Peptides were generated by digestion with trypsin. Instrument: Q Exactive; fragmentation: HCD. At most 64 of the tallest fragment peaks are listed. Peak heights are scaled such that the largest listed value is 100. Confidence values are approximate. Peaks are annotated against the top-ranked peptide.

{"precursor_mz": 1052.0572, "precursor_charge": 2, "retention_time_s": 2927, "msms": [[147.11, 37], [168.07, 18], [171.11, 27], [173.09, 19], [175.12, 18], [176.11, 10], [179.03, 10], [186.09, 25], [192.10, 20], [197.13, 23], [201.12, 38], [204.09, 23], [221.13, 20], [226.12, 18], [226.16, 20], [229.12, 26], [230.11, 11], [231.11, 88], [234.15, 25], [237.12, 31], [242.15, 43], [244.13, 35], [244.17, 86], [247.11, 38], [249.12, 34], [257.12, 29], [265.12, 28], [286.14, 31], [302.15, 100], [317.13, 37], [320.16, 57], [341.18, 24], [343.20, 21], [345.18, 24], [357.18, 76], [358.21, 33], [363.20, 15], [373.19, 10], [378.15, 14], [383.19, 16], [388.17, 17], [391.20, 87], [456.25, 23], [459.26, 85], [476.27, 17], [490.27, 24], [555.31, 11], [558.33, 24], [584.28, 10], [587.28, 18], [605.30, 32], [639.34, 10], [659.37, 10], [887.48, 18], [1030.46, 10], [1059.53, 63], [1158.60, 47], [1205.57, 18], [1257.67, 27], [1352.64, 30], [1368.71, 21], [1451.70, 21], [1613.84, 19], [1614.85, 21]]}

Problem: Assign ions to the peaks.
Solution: 147.11 -> y1+ +K; 244.17 -> y2+ +P; 358.21 -> y3+ +N; 459.26 -> y4+ +T; 558.33 -> y5+ +V; 659.37 -> y6+ +T; 887.48 -> y8+ +DL; 1059.53 -> y10+ +GD; 1158.60 -> y11+ +V; 1257.67 -> y12+ +V; 1613.84 -> y15+ +DIQ; 249.12 -> b2+ +FT; 320.16 -> b3+ +A; 391.20 -> b4+ +A; 490.27 -> b5+ +V; 605.30 -> b6+ +D; 226.16 -> y2-H2O+; 341.18 -> y3-NH3+; 1368.71 -> y13-NH3+; 231.11 -> b2-H2O+; 302.15 -> b3-H2O+; 373.19 -> b4-H2O+; 587.28 -> b6-H2O+; 221.13 -> a2+; 363.20 -> a4+; 171.11 -> internal AV; 173.09 -> internal TA; 201.12 -> internal TV; 226.12 -> internal TAA-H2O; 229.12 -> internal DI; 242.15 -> internal IQ; 244.13 -> internal TAA; 286.14 -> internal AVD; 343.20 -> internal TAAV; 357.18 -> internal DIQ; 456.25 -> internal VDIQ; 1614.85 -> y15+ 13C

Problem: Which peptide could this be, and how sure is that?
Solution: FTAAVDIQVVGDDLTVTNPK (99%)

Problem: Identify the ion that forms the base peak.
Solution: That's b3-H2O+ at m/z 302.15, in other words the first 3 residues (FTA), charge 1+ after loss of water.

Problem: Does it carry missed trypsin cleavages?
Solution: None were missed.

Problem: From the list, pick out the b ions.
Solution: b2, b3, b4, b5 and b6.

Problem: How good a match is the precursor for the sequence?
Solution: Error in ppm: +4.9 (calculated m/z 1052.0521).